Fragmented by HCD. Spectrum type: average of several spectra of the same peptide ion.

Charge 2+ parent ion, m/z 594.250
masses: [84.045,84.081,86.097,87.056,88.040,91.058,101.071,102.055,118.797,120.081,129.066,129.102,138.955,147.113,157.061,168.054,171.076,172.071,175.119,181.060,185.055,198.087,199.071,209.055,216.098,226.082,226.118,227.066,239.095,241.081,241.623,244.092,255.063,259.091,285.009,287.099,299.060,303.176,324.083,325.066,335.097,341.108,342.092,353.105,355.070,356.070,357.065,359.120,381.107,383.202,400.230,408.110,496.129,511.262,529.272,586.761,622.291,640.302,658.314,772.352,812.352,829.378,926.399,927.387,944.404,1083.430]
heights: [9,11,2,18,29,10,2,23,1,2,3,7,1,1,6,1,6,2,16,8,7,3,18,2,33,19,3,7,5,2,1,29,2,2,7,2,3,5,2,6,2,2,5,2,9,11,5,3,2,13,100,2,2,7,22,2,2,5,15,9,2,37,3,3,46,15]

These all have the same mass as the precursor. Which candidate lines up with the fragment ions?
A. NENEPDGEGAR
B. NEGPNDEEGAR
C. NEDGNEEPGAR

(C)
How many b and y ions match? 4 for A, 4 for B and 10 for C.

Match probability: 99%
Interpreted peaks:
* 84.045 = imm E-H2O
* 87.056 = a1
* 88.040 = imm D
* 101.071 = int. GA-CO
* 102.055 = imm E
* 129.066 = int. GA
* 172.071 = int. GN
* 175.119 = y1
* 216.098 = a2
* 226.082 = b2-H2O
* 226.118 = int. PGA
* 227.066 = b2-NH3
* 241.081 = int. EE-H2O
* 244.092 = b2
* 259.091 = int. EE
* 287.099 = int. DGN
* 303.176 = y3
* 341.108 = b3-H2O
* 342.092 = b3-NH3
* 359.120 = b3
* 383.202 = y4-NH3
* 400.230 = y4
* 511.262 = y5-H2O
* 529.272 = y5
* 640.302 = y6-H2O
* 658.314 = y6
* 772.352 = y7
* 812.352 = y8-NH3
* 829.378 = y8
* 926.399 = y9-H2O
* 927.387 = y9-NH3
* 944.404 = y9